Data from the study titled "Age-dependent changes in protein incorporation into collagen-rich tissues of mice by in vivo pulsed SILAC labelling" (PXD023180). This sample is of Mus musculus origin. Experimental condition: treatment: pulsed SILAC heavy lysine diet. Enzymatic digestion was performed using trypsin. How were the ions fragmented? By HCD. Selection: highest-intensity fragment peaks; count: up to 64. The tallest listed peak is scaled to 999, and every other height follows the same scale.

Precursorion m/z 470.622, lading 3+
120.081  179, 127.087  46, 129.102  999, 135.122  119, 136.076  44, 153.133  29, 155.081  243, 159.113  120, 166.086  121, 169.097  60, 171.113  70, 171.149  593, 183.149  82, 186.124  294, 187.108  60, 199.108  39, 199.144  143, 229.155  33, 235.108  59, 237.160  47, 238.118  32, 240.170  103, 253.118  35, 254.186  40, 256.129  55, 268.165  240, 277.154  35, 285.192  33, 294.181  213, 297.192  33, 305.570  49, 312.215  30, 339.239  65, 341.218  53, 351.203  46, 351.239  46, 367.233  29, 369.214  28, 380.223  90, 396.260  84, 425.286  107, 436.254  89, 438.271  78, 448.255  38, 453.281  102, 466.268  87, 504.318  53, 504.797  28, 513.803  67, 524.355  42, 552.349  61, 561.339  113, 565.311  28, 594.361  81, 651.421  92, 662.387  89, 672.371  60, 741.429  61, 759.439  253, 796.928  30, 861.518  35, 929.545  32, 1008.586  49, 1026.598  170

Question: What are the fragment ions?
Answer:
immonium F 120.081
y1 166.086
a2 171.149
b2 199.144
int PTG-H2O 238.118
int PTG 256.129
int PGI 268.165
y2-NH3 277.154
int VGK 285.192
y2 294.181
int PIK 339.239
b4-NH3 367.233
int GIPT 369.214
y7(2+) 380.223
int KPGI 396.260
int PGIPT 466.268
y4 504.318
y10-H2O(2+) 504.797
y10(2+) 513.803
y5 561.339
int PTGPIK 594.361
b7 651.421
y6 662.387
y7-H2O 741.429
y7 759.439
y9 929.545
y10-H2O 1008.586
y10 1026.598

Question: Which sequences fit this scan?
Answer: VVGKPGIPTGPIKF (firm, 99%)

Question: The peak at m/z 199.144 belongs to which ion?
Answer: The signal at m/z 199.144 is annotated b2: the first 2 residues (VV), charge 1+.

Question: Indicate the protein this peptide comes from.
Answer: Titin (Ttn, A2ASS6), residues 21861 to 21874.